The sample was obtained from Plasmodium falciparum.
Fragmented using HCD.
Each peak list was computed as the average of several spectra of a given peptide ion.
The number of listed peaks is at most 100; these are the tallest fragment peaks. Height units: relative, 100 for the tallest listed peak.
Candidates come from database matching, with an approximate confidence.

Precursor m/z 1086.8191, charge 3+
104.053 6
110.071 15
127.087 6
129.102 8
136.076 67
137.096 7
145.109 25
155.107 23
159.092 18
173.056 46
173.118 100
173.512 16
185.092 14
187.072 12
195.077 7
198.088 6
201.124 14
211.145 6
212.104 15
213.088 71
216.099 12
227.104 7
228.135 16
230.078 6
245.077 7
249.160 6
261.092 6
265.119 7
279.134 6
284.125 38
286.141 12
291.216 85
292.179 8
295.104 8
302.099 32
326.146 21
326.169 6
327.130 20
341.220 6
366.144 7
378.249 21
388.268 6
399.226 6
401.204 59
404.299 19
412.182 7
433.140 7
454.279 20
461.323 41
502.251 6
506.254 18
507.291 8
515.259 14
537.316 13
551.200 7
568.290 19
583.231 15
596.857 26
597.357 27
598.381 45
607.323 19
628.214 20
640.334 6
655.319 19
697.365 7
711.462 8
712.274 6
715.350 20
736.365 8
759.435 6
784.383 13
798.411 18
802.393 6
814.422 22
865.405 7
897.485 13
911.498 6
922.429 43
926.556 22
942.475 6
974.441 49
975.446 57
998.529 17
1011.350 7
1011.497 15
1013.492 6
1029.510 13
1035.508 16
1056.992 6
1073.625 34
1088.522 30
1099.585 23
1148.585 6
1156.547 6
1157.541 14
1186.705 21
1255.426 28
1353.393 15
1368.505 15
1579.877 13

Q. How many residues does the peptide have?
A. 24 amino acid residues.

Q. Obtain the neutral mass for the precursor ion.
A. 3257.435 Da [(m/z − 1.00728) × 3].

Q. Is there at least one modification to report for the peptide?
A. Yes (an iTRAQ 4-plex tag on the N-terminus, carbamidomethylation on C2, phosphorylation on S5 and an iTRAQ 4-plex tag on K24).

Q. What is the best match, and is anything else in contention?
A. [iTRAQ4plex]-YC[Carbamidomethyl]DES[Phospho]DDEDIYTDNIIFSQIHGLK[iTRAQ4plex] - almost certain, 99%

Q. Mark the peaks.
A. 291.216: y1, 404.299: y2, 461.323: y3, 598.381: y4, 711.462: y5, 926.556: y7, 1073.625: y8, 537.316: y8++, 1186.705: y9, 583.231: b3, 712.274: b4, 1353.393: b9, 1011.350: b7-H3PO4, 1255.426: b9-H3PO4, 1368.505: b10-H3PO4, 341.220: int(NII), 110.071: H immonium, 136.076: Y immonium, 145.109: tag ion

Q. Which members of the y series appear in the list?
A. y1, y2, y3, y4, y5, y7, y8 and y9.

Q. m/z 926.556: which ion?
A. The annotation at m/z 926.556 is y7, which stands for the last 7 residues (SQIHGLK), charge 1+.